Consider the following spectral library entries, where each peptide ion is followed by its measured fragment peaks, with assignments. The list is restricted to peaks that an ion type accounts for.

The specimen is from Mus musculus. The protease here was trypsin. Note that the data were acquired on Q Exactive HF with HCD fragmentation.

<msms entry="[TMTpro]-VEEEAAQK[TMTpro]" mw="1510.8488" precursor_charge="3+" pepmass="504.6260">
<mz_values>862.452 791.416 763.420 662.371 650.419 579.381 562.356 533.328 451.322 404.284 305.216 281.681 226.165 102.056 101.072</mz_values>
<intensity_values>21 76 8 65 9 27 34 41 100 33 24 7 7 42 6</intensity_values>
<assignment>"b5" "b4" "a4" "b3" "y3" "y2" "y2-NH3" "b2" "y1" "b1" "tag ion" "y2-NH3++" "y1++" "imm(E)" "imm(Q)"</assignment>
</msms>
ID confidence: 0.99

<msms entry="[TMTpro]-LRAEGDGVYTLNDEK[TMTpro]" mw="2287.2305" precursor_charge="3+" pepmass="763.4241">
<mz_values>1708.895 1593.855 1366.728 1348.723 1338.741 1265.685 1237.697 1102.627 1085.598 1074.630 1023.568 1003.557 986.529 946.535 929.507 922.523 854.951 846.435 809.439 792.411 774.485 695.395 683.872 674.868 633.349 580.367 562.355 551.817 502.281 473.771 451.322 387.746 305.215 136.077</mz_values>
<intensity_values>25 7 15 16 27 24 45 47 15 59 21 39 17 84 15 30 22 7 86 19 8 67 76 74 100 86 18 82 37 90 65 8 27 70</intensity_values>
<assignment>"b13" "b12" "b10" "b10-H2O" "a10" "b9" "a9" "b8" "b8-NH3" "a8" "y6" "b7" "b7-NH3" "b6" "b6-NH3" "y5" "b13++" "b13-NH3++" "y4" "y4-NH3" "b4" "y3" "b10++" "b10-H2O++" "b9++" "y2" "y2-H2O" "b8++" "b7++" "b6++" "y1" "b4++" "tag ion" "imm(Y)"</assignment>
</msms>
ID confidence: 0.99

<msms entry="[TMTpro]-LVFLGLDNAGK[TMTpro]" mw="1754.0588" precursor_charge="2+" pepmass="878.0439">
<mz_values>1337.783 1304.752 1247.736 1238.714 1221.682 1176.700 1091.645 1062.659 978.559 961.529 947.631 921.537 834.546 808.453 791.425 777.524 749.529 693.425 676.398 664.439 636.444 579.382 517.370 508.344 489.374 451.322 418.300 390.305 318.182 305.215 247.145</mz_values>
<intensity_values>8 3 6 13 2 8 13 16 30 3 8 10 23 18 2 28 6 35 3 55 12 20 65 36 9 18 100 33 2 29 2</intensity_values>
<assignment>"y10" "b10" "b9" "y9" "y9-NH3" "b8" "y8" "b7" "y7" "y7-NH3" "b6" "y6" "b5" "y5" "y5-NH3" "b4" "a4" "y4" "y4-NH3" "b3" "a3" "y3" "b2" "y2" "a2" "y1" "b1" "a1" "int FLG" "tag ion" "int VF"</assignment>
</msms>
ID confidence: 0.99